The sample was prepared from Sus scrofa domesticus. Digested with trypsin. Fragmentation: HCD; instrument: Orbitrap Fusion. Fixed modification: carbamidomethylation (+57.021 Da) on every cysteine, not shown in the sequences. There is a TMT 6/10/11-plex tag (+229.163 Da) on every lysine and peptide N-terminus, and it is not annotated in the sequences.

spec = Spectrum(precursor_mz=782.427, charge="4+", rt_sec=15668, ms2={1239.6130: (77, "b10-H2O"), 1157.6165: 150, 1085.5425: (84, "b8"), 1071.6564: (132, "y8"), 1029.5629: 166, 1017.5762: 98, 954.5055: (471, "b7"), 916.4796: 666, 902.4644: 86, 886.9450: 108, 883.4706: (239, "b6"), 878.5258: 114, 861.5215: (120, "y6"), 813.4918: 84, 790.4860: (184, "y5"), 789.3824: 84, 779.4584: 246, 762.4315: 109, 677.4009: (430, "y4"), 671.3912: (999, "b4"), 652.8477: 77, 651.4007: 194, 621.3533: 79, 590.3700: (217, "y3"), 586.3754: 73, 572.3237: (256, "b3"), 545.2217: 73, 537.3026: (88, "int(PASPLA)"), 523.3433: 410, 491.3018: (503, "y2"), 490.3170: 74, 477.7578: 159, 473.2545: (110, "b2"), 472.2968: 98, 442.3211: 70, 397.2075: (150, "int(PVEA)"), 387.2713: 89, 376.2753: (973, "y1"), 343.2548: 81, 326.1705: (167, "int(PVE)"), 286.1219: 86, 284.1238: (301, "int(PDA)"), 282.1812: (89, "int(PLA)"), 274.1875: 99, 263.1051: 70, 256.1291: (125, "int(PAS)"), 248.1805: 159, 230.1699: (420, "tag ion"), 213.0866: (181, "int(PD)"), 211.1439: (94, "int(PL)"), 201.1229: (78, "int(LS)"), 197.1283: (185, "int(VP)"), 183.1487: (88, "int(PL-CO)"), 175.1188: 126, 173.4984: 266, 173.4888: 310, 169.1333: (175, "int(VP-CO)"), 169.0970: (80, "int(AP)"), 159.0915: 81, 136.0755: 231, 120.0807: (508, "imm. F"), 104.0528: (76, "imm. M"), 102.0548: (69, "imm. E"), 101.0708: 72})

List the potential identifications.
1. NEVVPDAMATFPVEAPASPLALSVDK [firm, 99%]

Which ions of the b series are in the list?
b2, b3, b4, b6, b7 and b8.